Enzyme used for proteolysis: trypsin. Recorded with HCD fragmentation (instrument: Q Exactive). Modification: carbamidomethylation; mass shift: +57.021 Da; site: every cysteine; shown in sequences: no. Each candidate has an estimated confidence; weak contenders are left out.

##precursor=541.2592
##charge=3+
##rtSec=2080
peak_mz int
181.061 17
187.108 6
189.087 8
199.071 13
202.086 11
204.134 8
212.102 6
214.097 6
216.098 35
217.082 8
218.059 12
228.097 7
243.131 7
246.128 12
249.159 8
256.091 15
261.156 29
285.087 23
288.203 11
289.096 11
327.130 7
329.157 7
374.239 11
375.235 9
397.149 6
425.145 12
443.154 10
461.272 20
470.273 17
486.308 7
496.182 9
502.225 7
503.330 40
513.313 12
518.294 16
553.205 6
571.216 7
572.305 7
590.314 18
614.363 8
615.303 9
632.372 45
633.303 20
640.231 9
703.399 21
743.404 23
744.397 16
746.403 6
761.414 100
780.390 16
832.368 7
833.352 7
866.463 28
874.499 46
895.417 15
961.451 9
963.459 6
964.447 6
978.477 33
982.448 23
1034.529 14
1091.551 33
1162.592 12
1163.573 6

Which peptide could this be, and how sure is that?
WDGTAGCIEESRLK
P(correct): 0.99

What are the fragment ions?
* 289.096 = internal AGC
* 486.308 = y4-NH3
* 502.225 = internal EESR
* 503.330 = y4
* 614.363 = y5-H2O
* 632.372 = y5
* 743.404 = y6-H2O
* 761.414 = y6
* 874.499 = y7
* 1034.529 = y8
* 1091.551 = y9
* 1162.592 = y10

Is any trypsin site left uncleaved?
The sequence shows 1: after R12.

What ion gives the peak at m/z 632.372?
m/z 632.372 represents y5, namely the last 5 residues (ESRLK), charge 1+.